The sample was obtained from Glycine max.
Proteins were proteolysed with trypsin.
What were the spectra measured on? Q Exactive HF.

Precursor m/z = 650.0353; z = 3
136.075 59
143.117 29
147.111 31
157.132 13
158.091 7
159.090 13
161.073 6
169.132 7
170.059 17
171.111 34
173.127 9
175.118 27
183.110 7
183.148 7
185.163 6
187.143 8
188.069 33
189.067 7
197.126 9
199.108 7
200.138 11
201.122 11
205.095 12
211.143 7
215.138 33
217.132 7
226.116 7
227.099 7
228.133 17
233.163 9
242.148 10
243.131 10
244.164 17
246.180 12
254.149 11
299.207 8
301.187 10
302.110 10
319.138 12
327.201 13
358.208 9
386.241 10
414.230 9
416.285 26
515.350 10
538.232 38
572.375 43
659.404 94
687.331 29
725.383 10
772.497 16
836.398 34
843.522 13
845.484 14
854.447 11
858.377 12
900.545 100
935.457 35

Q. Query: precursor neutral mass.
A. Taking the proton mass 1.00728 off the m/z and then multiplying by 3 gives 1947.084 Da.

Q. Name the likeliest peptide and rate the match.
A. AVGYM(+15.99)VAQVLGAISGVGLVK
Certainty: firm
Alternative assignments: -

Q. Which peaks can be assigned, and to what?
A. 147.111 is y1; 246.180 is y2; 416.285 is y4; 515.350 is y5; 572.375 is y6; 659.404 is y7; 772.497 is y8; 843.522 is y9; 900.545 is y10; 171.111 is b2; 228.133 is b3; 538.232 is b5; 836.398 is b8; 935.457 is b9; 143.117 is a2; 200.138 is a3; 173.127 is internal-IS-CO; 183.110 is internal-IS-H2O; 201.122 is internal-IS; 242.148 is internal-LGA; 327.201 is internal-GVGL; 136.075 is immonium Y